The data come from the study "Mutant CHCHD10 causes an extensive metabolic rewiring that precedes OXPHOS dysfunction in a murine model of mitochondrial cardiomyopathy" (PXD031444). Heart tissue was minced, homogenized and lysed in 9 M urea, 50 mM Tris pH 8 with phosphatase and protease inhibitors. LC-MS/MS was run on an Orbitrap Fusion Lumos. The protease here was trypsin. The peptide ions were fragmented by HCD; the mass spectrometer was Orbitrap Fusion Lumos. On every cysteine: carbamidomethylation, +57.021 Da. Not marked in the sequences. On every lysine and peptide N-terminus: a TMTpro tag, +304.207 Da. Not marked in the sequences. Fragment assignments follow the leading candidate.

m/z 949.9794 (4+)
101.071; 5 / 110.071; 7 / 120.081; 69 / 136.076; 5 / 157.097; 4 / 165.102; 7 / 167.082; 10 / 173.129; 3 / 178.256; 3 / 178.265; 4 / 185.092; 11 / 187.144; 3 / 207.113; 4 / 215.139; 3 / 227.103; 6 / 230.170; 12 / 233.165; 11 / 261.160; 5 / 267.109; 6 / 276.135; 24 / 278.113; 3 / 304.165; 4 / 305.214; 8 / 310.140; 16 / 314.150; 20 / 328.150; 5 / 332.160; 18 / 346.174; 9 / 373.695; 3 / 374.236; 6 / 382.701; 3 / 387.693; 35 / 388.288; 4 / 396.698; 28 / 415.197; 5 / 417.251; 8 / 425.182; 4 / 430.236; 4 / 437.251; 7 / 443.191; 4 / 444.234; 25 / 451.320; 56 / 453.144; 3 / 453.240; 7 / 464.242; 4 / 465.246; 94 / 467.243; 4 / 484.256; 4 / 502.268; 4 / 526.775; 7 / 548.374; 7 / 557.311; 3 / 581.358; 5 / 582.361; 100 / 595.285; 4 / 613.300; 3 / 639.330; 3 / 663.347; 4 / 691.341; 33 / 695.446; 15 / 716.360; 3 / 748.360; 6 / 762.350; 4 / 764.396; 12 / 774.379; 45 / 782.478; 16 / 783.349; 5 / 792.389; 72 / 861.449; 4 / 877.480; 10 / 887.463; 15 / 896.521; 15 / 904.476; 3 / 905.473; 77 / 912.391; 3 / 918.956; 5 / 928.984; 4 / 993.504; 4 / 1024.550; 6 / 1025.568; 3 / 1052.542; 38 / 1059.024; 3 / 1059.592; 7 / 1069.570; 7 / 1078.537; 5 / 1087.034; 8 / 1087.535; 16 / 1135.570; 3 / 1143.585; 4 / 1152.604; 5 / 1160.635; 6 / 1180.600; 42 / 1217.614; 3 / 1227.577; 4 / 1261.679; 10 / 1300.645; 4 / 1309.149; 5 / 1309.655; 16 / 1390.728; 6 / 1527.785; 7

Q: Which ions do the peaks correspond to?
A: {"451.320": "y1 +K", "582.361": "y2 +M", "695.446": "y3 +I", "782.478": "y4 +S", "896.521": "y5 +N", "1059.592": "y6 +Y", "1160.635": "y7 +T", "1261.679": "y8 +T", "1390.728": "y9 +E", "1527.785": "y10 +H", "764.396": "y10++", "1087.034": "y17++", "1143.585": "y18++ +I", "1309.149": "y21++ +PSF", "465.246": "b1 +C", "691.341": "b3 +PE", "792.389": "b4 +T", "905.473": "b5 +L", "1052.542": "b6 +F", "1180.600": "b7 +Q", "1300.645": "y21-NH3++", "774.379": "b4-H2O", "887.463": "b5-H2O", "437.251": "a1", "663.347": "a3", "877.480": "a5", "1024.550": "a6", "1152.604": "a7", "157.097": "int PS-CO", "167.082": "int PS-H2O", "185.092": "int PS", "187.144": "int TL-CO", "215.139": "int TL", "227.103": "int PE", "233.165": "int LF-CO", "261.160": "int LF", "267.109": "int HE", "276.135": "int FQ", "278.113": "int YN", "310.140": "int PET-H2O", "314.150": "int PSF-H2O", "328.150": "int PET", "332.160": "int PSF", "502.268": "int PSFIG", "716.360": "int PETLFQ", "101.071": "immonium Q", "110.071": "immonium H", "120.081": "immonium F", "136.076": "immonium Y", "305.214": "whole tag", "1087.535": "y17++ iso1", "1309.655": "y21++ iso1"}

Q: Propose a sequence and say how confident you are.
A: CPETLFQPSFIGMESAGIHETTYNSIMK 99%

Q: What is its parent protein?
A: Actin, alpha skeletal muscle (Acta1, P68134), residues 259 to 286 (not unique: other genes encoding it, 4).

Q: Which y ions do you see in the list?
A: y1, y2, y3, y4, y5, y6, y7, y8, y9, y10, y17, y18 and y21.